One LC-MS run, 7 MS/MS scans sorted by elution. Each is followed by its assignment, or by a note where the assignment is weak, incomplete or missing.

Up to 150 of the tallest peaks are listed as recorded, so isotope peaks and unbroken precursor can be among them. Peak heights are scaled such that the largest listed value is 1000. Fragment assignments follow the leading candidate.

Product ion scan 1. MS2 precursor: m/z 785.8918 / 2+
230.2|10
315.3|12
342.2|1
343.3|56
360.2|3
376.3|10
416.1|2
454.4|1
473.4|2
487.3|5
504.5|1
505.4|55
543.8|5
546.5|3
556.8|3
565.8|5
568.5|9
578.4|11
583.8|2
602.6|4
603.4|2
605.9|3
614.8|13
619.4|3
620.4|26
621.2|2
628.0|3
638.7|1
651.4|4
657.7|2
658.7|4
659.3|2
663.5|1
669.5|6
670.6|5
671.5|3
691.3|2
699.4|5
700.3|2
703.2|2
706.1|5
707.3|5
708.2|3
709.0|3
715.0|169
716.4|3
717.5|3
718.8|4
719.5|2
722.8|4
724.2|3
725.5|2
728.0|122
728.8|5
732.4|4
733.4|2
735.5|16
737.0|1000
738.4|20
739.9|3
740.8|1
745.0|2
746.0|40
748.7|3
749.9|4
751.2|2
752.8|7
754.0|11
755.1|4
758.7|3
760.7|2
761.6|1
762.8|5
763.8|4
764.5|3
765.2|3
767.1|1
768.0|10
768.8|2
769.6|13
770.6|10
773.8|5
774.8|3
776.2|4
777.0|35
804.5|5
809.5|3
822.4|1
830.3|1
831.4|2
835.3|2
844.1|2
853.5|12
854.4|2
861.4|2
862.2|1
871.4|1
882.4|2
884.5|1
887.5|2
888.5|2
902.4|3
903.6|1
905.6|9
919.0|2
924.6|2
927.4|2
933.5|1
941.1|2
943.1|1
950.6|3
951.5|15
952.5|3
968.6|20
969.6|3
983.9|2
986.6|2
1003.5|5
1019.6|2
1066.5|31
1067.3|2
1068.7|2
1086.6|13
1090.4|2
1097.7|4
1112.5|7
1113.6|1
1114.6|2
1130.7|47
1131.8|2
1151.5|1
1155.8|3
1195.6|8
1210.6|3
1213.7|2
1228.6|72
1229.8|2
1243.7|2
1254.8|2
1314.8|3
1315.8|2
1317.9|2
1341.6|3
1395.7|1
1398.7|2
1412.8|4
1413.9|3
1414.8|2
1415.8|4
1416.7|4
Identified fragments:
m/z 505.4: y2
m/z 620.4: y3
m/z 1228.6: y8
m/z 343.3: b1
m/z 1066.5: b7
m/z 1130.7: y8-H3PO4
m/z 737.0: prec-H3PO4++
m/z 777.0: prec-H2O++
m/z 621.2: y3 isotope
m/z 1067.3: b7 isotope
m/z 1131.8: y8-H3PO4 isotope
m/z 1229.8: y8 isotope
Peptide matches:
1. (+229.16)-LPQTS(+79.97)DDEK(+229.16): 0.65
2. (+229.16)-LPQT(+79.97)SDDEK(+229.16): 0.30

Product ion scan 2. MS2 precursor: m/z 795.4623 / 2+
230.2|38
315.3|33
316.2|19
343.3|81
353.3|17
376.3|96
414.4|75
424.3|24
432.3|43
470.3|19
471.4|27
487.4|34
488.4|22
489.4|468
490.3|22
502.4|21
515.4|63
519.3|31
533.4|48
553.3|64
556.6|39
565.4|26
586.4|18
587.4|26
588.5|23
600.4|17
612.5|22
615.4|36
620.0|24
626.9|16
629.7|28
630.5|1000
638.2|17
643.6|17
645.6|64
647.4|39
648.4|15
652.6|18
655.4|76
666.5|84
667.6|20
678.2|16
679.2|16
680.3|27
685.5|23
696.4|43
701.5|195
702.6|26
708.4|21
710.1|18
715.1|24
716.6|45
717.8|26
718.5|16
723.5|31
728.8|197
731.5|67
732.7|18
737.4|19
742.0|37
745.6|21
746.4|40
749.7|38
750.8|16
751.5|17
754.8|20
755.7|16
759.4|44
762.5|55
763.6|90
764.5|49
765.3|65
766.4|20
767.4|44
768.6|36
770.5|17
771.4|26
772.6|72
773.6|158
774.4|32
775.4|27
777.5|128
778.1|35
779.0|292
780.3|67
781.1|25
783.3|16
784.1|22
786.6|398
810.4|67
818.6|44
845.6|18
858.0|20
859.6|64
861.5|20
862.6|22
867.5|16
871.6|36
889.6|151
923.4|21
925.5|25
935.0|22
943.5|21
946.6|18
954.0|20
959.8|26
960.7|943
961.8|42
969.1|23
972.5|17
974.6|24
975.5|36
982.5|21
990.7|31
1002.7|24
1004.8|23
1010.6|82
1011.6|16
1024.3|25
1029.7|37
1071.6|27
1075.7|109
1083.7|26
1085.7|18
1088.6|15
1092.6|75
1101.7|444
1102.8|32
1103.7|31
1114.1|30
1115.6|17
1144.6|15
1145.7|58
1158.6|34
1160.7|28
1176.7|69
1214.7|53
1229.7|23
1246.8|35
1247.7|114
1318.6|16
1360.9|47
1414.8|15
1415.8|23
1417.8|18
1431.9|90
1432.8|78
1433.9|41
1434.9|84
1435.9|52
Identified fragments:
m/z 376.3: y1
m/z 489.4: y2
m/z 701.5: y4
m/z 772.6: y5
m/z 859.6: y6
m/z 960.7: y7
m/z 1075.7: y8
m/z 1176.7: y9
m/z 1247.7: y10
m/z 343.3: b1
m/z 414.4: b2
m/z 515.4: b3
m/z 630.5: b4
m/z 731.5: b5
m/z 818.6: b6
m/z 889.6: b7
m/z 1101.7: b9
m/z 1214.7: b10
m/z 471.4: y2-H2O
m/z 587.4: y3-NH3
m/z 1229.7: y10-H2O
m/z 612.5: b4-H2O
m/z 871.6: b7-H2O
m/z 1083.7: b9-H2O
m/z 315.3: a1
m/z 487.4: a3
m/z 786.6: prec-H2O++
m/z 490.3: y2 isotope
m/z 702.6: y4 isotope
m/z 961.8: y7 isotope
m/z 1102.8: b9 isotope
Peptide matches:
1. (+229.16)-LATN(+0.98)TSAPDLK(+229.16): 0.99

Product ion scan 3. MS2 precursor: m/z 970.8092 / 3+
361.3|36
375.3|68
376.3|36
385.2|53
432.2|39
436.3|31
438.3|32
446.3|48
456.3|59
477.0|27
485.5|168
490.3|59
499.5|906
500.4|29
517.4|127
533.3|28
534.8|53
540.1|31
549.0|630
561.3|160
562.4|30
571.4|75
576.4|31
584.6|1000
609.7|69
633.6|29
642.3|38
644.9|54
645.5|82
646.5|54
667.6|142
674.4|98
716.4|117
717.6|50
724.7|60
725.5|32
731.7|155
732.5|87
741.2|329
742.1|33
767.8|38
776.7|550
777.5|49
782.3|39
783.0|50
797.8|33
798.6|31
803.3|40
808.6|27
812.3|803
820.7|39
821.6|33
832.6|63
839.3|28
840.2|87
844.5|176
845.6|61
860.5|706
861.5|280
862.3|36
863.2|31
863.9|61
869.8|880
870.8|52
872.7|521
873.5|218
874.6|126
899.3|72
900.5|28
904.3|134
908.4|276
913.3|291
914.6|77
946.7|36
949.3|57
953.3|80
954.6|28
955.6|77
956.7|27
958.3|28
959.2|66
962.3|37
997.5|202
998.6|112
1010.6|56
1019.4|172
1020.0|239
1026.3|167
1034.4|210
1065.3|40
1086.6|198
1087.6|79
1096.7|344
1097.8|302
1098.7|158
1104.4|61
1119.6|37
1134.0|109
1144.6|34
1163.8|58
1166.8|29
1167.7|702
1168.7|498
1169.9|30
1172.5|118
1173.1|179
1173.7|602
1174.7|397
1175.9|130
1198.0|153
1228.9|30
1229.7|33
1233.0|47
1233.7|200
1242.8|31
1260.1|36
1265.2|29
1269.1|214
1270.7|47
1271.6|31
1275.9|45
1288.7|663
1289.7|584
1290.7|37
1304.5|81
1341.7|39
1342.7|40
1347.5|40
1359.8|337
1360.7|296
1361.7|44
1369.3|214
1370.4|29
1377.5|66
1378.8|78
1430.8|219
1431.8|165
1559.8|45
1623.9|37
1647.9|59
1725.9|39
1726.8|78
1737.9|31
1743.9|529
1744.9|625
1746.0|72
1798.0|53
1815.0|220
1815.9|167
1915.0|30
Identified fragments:
m/z 375.3: y3
m/z 446.3: y4
m/z 517.4: y5
m/z 645.5: y6
m/z 716.4: y7
m/z 844.5: y8
m/z 1086.6: y10
m/z 1173.7: y11
m/z 1288.7: y12
m/z 1359.8: y13
m/z 1430.8: y14
m/z 1559.8: y15
m/z 1743.9: y17
m/z 872.7: y17++
m/z 1815.0: y18
m/z 908.4: y18++
m/z 1026.3: y20++
m/z 361.3: b1
m/z 561.3: b3
m/z 674.4: b4
m/z 860.5: b6
m/z 997.5: b7
m/z 499.5: b7++
m/z 1096.7: b8
m/z 549.0: b8++
m/z 1167.7: b9
m/z 584.6: b9++
m/z 741.2: b12++
m/z 776.7: b13++
m/z 812.3: b14++
m/z 1737.9: b15
m/z 869.8: b15++
m/z 913.3: b16++
m/z 1034.4: b18++
m/z 1134.0: b20++
m/z 1198.0: b21++
m/z 1304.5: b24++
m/z 904.3: b16-H2O++
m/z 533.3: a3
m/z 562.4: b3 isotope
m/z 717.6: y7 isotope
m/z 845.6: y8 isotope
m/z 861.5: b6 isotope
m/z 998.6: b7 isotope
m/z 1087.6: y10 isotope
m/z 1097.8: b8 isotope
m/z 1168.7: b9 isotope
m/z 1174.7: y11 isotope
m/z 1289.7: y12 isotope
m/z 1360.7: y13 isotope
m/z 1431.8: y14 isotope
m/z 1744.9: y17 isotope
m/z 1815.9: y18 isotope
Peptide matches:
1. (+229.16)-MAEIGEHVAPSEAAN(+0.98)SLEQAQAAAER: 0.98

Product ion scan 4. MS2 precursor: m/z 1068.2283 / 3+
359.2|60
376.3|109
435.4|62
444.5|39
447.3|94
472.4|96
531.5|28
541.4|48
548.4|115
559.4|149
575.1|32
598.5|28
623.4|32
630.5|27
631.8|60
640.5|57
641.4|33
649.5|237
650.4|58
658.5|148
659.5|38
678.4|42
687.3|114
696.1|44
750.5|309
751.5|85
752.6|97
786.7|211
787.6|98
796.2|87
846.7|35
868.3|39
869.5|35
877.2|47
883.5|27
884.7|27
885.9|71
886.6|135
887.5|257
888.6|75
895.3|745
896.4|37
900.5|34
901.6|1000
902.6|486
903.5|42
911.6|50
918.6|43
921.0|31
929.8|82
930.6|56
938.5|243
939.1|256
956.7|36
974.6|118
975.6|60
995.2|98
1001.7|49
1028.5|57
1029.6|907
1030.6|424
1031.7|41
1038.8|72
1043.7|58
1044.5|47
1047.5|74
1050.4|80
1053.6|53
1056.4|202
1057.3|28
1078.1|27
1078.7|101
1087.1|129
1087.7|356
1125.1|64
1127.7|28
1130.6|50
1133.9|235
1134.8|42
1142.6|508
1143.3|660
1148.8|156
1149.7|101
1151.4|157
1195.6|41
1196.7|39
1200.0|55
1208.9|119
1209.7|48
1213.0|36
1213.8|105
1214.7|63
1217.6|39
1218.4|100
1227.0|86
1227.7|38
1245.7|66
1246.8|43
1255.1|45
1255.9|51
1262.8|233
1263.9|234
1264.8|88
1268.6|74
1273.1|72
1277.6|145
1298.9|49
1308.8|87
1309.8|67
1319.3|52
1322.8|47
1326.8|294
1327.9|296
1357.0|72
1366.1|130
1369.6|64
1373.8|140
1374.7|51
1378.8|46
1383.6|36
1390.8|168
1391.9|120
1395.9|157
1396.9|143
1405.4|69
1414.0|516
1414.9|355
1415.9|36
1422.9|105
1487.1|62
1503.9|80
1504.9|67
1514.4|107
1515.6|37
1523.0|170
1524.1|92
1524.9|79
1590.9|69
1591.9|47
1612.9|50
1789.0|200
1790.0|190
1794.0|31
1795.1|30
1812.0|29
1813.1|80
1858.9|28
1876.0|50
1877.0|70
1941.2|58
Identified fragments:
m/z 376.3: y1
m/z 447.3: y2
m/z 548.4: y3
m/z 649.5: y4
m/z 750.5: y5
m/z 887.5: y6
m/z 974.6: y7
m/z 1148.8: y9
m/z 1262.8: y10
m/z 1390.8: y11
m/z 1503.9: y12
m/z 752.6: y12++
m/z 1590.9: y13
m/z 796.2: y13++
m/z 1789.0: y15
m/z 895.3: y15++
m/z 1876.0: y16
m/z 938.5: y16++
m/z 995.2: y17++
m/z 1087.1: y19++
m/z 1151.4: y20++
m/z 1208.9: y21++
m/z 1366.1: y24++
m/z 472.4: b2
m/z 559.4: b3
m/z 658.5: b4
m/z 786.7: b5
m/z 901.6: b6
m/z 1029.6: b7
m/z 1213.8: b9
m/z 1326.8: b10
m/z 1812.0: b15
m/z 1227.0: b21++
m/z 1277.6: b22++
m/z 1327.9: b23++
m/z 1414.0: b25++
m/z 956.7: y7-H2O
m/z 1043.7: y8-H2O
m/z 1130.6: y9-H2O
m/z 1245.7: y10-NH3
m/z 1373.8: y11-NH3
m/z 929.8: y16-H2O++
m/z 1263.9: y22-H2O++
m/z 541.4: b3-H2O
m/z 640.5: b4-H2O
m/z 883.5: b6-H2O
m/z 1308.8: b10-H2O
m/z 1395.9: b11-H2O
m/z 1794.0: b15-H2O
m/z 650.4: y4 isotope
m/z 659.5: b4 isotope
m/z 751.5: y5 isotope
m/z 787.6: b5 isotope
m/z 888.6: y6 isotope
m/z 902.6: b6 isotope
m/z 975.6: y7 isotope
m/z 1030.6: b7 isotope
m/z 1149.7: y9 isotope
m/z 1214.7: b9 isotope
m/z 1246.8: y10-NH3 isotope
m/z 1374.7: y11-NH3 isotope
m/z 1391.9: y11 isotope
m/z 1396.9: b11-H2O isotope
m/z 1504.9: y12 isotope
m/z 1591.9: y13 isotope
m/z 1790.0: y15 isotope
m/z 1795.1: b15-H2O isotope
m/z 1877.0: y16 isotope
Peptide matches:
1. (+229.16)-ELSVQDQPSLSPTSLQNSSSHTTTAK(+229.16) at M+1: 0.75
2. (+229.16)-ELSVQDQ(+0.98)PSLSPTSLQNSSSHTTTAK(+229.16): 0.15

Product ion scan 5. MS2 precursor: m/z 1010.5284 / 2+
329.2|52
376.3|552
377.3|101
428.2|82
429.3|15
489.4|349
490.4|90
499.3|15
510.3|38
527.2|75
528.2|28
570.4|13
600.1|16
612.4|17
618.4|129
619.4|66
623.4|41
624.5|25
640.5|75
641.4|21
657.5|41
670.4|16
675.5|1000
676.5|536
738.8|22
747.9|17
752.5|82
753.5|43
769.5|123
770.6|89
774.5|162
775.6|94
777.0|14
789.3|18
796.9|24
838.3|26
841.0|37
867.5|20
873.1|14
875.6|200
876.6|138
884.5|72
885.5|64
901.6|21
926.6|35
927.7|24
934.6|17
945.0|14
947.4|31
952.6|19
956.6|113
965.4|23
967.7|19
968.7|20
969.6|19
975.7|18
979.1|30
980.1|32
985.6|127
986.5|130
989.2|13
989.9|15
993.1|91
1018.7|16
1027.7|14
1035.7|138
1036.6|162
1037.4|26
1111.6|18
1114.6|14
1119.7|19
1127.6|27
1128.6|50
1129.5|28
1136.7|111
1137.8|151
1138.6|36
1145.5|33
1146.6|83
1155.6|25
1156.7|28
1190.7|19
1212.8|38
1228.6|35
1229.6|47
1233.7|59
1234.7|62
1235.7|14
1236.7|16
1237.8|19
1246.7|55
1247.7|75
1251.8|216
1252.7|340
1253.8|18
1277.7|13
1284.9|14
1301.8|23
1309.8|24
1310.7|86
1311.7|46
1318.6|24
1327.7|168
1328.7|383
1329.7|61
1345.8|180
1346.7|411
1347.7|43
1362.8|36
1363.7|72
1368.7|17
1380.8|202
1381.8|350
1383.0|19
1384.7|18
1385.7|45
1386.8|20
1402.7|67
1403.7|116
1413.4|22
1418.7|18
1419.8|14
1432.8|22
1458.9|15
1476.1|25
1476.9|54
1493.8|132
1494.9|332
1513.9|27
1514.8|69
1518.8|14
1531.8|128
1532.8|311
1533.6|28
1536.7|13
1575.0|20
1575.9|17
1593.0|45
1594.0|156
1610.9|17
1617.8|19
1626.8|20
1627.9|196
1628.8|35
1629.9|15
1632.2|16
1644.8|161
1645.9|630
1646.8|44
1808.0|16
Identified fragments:
m/z 376.3: y1
m/z 489.4: y2
m/z 618.4: y3
m/z 675.5: y4
m/z 774.5: y5
m/z 875.6: y6
m/z 1035.7: y7
m/z 1136.7: y8
m/z 1251.8: y9
m/z 1380.8: y10
m/z 1493.8: y11
m/z 1593.0: y12
m/z 796.9: y12++
m/z 329.2: b3
m/z 428.2: b4
m/z 527.2: b5
m/z 640.5: b6
m/z 769.5: b7
m/z 884.5: b8
m/z 985.6: b9
m/z 1145.5: b10
m/z 1246.7: b11
m/z 1345.8: b12
m/z 1402.7: b13
m/z 1531.8: b14
m/z 1644.8: b15
m/z 657.5: y4-H2O
m/z 1233.7: y9-H2O
m/z 1234.7: y9-NH3
m/z 1362.8: y10-H2O
m/z 1363.7: y10-NH3
m/z 1476.9: y11-NH3
m/z 510.3: b5-NH3
m/z 623.4: b6-NH3
m/z 752.5: b7-NH3
m/z 867.5: b8-NH3
m/z 1127.6: b10-H2O
m/z 1128.6: b10-NH3
m/z 1228.6: b11-H2O
m/z 1229.6: b11-NH3
m/z 1327.7: b12-H2O
m/z 1328.7: b12-NH3
m/z 1385.7: b13-NH3
m/z 1513.9: b14-H2O
m/z 1514.8: b14-NH3
m/z 1627.9: b15-NH3
m/z 377.3: y1 isotope
m/z 429.3: b4 isotope
m/z 490.4: y2 isotope
m/z 528.2: b5 isotope
m/z 619.4: y3 isotope
m/z 641.4: b6 isotope
m/z 676.5: y4 isotope
m/z 753.5: b7-NH3 isotope
m/z 775.6: y5 isotope
m/z 876.6: y6 isotope
m/z 1129.5: b10-NH3 isotope
m/z 1235.7: y9-NH3 isotope
m/z 1329.7: b12-NH3 isotope
m/z 1386.8: b13-NH3 isotope
m/z 1628.8: b15-NH3 isotope
Peptide matches:
1. NVDVVLEDTC(+57.02)TVGEIK(+229.16): 0.99

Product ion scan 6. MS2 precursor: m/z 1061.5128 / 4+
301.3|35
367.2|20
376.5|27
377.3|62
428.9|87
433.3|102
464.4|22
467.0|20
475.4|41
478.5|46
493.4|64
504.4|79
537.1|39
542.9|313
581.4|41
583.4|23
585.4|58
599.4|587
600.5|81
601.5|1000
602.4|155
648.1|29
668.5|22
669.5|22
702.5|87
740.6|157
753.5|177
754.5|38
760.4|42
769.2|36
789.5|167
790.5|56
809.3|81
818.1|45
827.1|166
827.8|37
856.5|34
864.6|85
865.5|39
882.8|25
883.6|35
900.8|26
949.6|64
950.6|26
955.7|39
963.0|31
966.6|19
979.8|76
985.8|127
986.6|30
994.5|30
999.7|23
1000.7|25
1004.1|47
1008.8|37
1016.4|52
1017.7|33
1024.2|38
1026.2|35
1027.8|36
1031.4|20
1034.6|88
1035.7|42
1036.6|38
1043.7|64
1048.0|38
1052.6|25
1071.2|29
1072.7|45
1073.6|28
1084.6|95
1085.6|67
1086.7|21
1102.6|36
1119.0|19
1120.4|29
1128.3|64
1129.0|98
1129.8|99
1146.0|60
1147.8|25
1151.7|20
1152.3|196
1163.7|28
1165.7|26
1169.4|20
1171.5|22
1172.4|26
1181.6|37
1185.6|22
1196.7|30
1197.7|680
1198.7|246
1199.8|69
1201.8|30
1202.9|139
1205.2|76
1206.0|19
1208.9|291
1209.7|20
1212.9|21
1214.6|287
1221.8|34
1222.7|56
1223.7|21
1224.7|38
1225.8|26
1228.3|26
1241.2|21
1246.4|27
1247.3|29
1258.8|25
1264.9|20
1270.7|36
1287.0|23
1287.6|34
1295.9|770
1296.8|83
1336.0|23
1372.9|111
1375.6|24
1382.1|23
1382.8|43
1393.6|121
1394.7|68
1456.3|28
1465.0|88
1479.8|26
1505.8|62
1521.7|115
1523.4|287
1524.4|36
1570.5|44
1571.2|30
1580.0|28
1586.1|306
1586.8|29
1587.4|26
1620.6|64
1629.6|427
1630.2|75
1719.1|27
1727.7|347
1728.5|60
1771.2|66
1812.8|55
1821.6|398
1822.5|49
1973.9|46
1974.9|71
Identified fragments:
m/z 376.5: y1
m/z 433.3: y2
m/z 504.4: y3
m/z 601.5: y4
m/z 702.5: y5
m/z 789.5: y6
m/z 985.8: y8
m/z 1072.7: y9
m/z 1201.8: y10
m/z 827.1: y15++
m/z 581.4: b3
m/z 856.5: b5
m/z 428.9: b5++
m/z 955.7: b6
m/z 1084.6: b7
m/z 542.9: b7++
m/z 1197.7: b8
m/z 599.4: b8++
m/z 1222.7: b20++
m/z 1295.9: b21++
m/z 1465.0: b25++
m/z 1521.7: b26++
m/z 1586.1: b27++
m/z 1629.6: b28++
m/z 1727.7: b30++
m/z 1821.6: b32++
m/z 583.4: y4-H2O
m/z 602.4: y4 isotope
m/z 790.5: y6 isotope
m/z 986.6: y8 isotope
m/z 1073.6: y9 isotope
m/z 1085.6: b7 isotope
m/z 1198.7: b8 isotope
Peptide matches:
1. (+229.16)-THLC(+57.02)DVEIPGQ(+0.98)GPMC(+57.02)ESNSTM(+15.99)PGPSLESPVSTPAGK(+229.16): 0.50
2. (+229.16)-THLC(+57.02)DVEIPGQGPMC(+57.02)ESN(+0.98)STM(+15.99)PGPSLESPVSTPAGK(+229.16): 0.35

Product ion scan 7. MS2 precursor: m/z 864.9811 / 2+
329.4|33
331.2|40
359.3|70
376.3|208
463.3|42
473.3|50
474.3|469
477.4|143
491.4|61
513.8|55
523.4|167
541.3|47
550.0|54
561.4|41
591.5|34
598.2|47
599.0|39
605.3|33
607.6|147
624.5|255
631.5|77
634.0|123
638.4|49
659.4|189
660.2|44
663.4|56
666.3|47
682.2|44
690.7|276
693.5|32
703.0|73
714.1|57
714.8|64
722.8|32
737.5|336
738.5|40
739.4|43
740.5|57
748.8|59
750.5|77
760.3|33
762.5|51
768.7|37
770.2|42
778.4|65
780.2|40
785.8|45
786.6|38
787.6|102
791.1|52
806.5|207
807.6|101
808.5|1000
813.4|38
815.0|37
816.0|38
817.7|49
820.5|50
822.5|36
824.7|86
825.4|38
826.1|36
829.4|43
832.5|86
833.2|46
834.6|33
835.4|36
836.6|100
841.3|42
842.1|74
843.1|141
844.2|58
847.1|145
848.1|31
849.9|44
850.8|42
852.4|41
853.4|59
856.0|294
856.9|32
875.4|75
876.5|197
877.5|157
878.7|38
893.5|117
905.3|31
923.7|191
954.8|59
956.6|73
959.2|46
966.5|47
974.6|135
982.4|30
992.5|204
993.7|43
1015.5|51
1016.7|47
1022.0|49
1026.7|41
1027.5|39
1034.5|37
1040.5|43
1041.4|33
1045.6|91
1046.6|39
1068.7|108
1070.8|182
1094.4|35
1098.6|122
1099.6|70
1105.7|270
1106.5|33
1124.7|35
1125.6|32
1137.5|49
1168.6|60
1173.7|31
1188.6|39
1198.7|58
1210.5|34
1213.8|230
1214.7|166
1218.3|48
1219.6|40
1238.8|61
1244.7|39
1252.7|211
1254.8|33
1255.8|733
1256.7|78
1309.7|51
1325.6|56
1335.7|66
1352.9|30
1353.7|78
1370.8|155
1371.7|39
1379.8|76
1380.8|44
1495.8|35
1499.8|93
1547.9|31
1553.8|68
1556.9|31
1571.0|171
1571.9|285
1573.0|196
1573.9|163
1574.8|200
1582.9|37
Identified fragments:
m/z 376.3: y1
m/z 477.4: y2
m/z 624.5: y3
m/z 737.5: y4
m/z 836.6: y5
m/z 923.7: y6
m/z 1070.8: y7
m/z 1198.7: y8
m/z 1255.8: y9
m/z 1370.8: y10
m/z 474.3: b2
m/z 659.4: b4
m/z 806.5: b5
m/z 893.5: b6
m/z 992.5: b7
m/z 1105.7: b8
m/z 1252.7: b9
m/z 1352.9: y10-H2O
m/z 875.4: b6-H2O
m/z 876.5: b6-NH3
m/z 974.6: b7-H2O
m/z 1335.7: b10-H2O
m/z 331.2: a1
m/z 856.0: prec-H2O++
m/z 660.2: b4 isotope
m/z 738.5: y4 isotope
m/z 807.6: b5 isotope
m/z 993.7: b7 isotope
m/z 1256.7: y9 isotope
m/z 1371.7: y10 isotope
Peptide matches:
1. (+229.16)-Q(+0.98)DGQFSVLFTK(+229.16): 0.98

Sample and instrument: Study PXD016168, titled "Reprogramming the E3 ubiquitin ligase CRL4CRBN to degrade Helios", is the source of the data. The biological source of the sample is Homo sapiens. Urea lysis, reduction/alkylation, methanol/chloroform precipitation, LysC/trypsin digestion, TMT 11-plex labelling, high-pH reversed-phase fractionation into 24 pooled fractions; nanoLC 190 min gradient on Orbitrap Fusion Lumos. Sample conditions: run type: fraction series; strain: Jurkat; material: cells; health: T-cell acute lymphoblastic leukemia cell line; time: 4 hours; tmt channels: vehicle (DMSO) x3, ALV1 1 µM, ALV2 1 µM; fraction: 16. The enzyme used for digestion was trypsin. Note that the data were acquired on Orbitrap Fusion Lumos with CID fragmentation. MS2 resolution: low (0.5 m/z tolerance).